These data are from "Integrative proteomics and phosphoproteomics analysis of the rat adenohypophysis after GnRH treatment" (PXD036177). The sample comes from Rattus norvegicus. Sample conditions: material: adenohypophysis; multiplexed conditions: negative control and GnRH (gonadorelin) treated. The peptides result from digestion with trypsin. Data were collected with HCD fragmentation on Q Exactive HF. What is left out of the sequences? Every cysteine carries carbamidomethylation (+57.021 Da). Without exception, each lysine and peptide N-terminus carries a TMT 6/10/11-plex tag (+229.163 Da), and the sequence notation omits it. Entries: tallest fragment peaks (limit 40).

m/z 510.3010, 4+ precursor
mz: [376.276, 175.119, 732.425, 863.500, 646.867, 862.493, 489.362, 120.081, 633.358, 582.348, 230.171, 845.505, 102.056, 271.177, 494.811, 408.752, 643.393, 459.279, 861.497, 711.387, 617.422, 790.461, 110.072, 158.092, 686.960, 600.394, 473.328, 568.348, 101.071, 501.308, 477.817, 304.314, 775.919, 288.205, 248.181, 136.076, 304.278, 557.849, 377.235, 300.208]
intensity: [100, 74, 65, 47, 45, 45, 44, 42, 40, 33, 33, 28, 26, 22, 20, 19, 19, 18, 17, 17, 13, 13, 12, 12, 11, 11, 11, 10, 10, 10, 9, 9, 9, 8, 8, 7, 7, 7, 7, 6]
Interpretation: NKDTVFEEQIK
Reliability: confident
Also possible: none close
Formula: C83[13C]12H155N18[15N]3O27 | Monoisotopic mass: 2037.1715 Da | Precursor mass error: +1.7 ppm | Bonds covered: 7 of 10 | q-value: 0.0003 | From protein: Unconventional myosin-Va (Myo5a, Q9QYF3) | Protein positions: 568-578 | Protein's organism: Rattus norvegicus | Measured neutral mass: 2037.175 Da | Stretches of unproven order: N1-D3, V5-F6
Fragment ions:
101.07 → imm. Q
102.06 → imm. E
120.08 → imm. F
230.17 → intact tag
376.28 → y1
408.75 → b3 2+
459.28 → b4 2+
489.36 → y2
582.35 → b6 2+
600.39 → y3-NH3
617.42 → y3
646.87 → b7 2+
711.39 → b8 2+